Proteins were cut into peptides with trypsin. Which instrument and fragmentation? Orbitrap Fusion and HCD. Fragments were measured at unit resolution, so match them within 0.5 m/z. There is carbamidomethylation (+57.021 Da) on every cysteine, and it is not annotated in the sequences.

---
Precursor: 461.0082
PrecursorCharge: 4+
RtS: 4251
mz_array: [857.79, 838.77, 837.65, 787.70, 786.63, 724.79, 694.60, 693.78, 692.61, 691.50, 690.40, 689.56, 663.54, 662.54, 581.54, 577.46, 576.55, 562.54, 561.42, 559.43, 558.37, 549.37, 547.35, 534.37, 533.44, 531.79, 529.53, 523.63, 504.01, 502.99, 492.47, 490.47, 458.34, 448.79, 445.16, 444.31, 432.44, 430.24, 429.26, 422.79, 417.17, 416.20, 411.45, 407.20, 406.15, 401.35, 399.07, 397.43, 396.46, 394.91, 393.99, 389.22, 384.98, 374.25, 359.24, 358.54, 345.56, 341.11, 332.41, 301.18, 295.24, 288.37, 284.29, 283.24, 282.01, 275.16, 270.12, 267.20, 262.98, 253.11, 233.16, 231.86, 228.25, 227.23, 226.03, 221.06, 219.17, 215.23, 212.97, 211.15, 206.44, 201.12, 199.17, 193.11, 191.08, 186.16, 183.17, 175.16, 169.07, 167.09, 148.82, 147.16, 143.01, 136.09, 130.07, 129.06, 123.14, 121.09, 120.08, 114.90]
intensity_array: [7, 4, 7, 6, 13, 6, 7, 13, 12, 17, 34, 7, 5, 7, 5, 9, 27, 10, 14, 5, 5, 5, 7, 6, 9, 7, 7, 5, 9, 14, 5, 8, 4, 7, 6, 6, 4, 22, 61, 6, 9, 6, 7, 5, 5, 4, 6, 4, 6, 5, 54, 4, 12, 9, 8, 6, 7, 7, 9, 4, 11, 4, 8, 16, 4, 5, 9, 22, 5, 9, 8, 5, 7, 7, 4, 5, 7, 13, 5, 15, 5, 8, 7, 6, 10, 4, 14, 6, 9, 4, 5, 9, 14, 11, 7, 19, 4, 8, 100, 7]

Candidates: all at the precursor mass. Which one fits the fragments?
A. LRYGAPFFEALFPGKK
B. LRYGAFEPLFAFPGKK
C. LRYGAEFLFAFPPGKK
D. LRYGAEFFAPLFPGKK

The peptide is LRYGAEFFAPLFPGKK (D). Series b and y, matched ions: 18 for A, 17 for B, 18 for C and 24 for D.

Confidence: near certain
Peak annotations: y1 (147.16), y3 (332.41), y4^2 (215.23), y6 (689.56), y7^2 (393.99), y9^2 (502.99), b2 (270.12), b4 (490.47), b5 (561.42), b6 (690.40), b7 (837.65), a5 (533.44), y4 or y8^2 (429.26), y5 or y10^2 (576.55), y7 or y14^2 (786.63), imm(F) (120.08), imm(Y) (136.09), b6 iso1 (691.50), b7 iso1 (838.77)